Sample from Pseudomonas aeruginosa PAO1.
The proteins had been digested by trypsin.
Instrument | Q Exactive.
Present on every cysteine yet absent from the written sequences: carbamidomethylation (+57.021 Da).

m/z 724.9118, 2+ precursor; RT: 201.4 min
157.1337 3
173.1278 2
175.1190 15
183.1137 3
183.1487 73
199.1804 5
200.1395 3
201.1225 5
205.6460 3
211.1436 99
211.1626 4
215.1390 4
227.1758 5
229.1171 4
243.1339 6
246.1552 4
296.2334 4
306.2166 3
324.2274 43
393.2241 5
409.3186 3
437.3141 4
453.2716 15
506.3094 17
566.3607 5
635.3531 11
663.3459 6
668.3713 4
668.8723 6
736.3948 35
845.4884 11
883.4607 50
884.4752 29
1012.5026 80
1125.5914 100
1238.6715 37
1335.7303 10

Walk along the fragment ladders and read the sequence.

The precursor has m/z 724.9118 and charge 2+, which gives a neutral mass of 1447.809 Da.

y fragments, read from the C-terminus, starting with one water and one proton (19.018):
y1 175.1190: +156.1012 = R
y2 246.1552: +71.0362 = A
y3 393.2241: +147.0689 = F
y4 506.3094: +113.0853 = L/I
y5 635.3531: +129.0437 = E
y6 736.3948: +101.0417 = T
y7 883.4607: +147.0659 = F
y8 1012.5026: +129.0419 = E
y9 1125.5914: +113.0888 = L/I
y10 1238.6715: +113.0801 = L/I
y11 1335.7303: +97.0588 = P
From the end of the y ladder to the whole peptide (MH+): 113.09 = L/I

b ions, from the N-terminus, starting at a proton (1.007):
b2 211.1436: +210.1363 = a gap that fits L/I + P (order open)
b3 324.2274: +113.0838 = L/I
b4 437.3141: +113.0867 = L/I
b5 566.3607: +129.0466 = E

The match is the peptide LPILEFTELFAR. Its calculated mass is 1447.808 Da. Caveat: nothing in these steps tells L from I.

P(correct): 99%
Assignments:
y1: 175.1190
a2: 183.1487
int. IL-CO: 199.1804
b2: 211.1436
int. LE-CO: 215.1390
int. IL: 227.1758
int. LE: 243.1339
y2: 246.1552
a3: 296.2334
b3-H2O: 306.2166
b3: 324.2274
y3: 393.2241
a4: 409.3186
b4: 437.3141
int. PILE: 453.2716
y4: 506.3094
b5: 566.3607
y5: 635.3531
y11^2+: 668.3713
y11^2+ isotope: 668.8723
y6: 736.3948
y7: 883.4607
y8: 1012.5026
y9: 1125.5914
y10: 1238.6715
y11: 1335.7303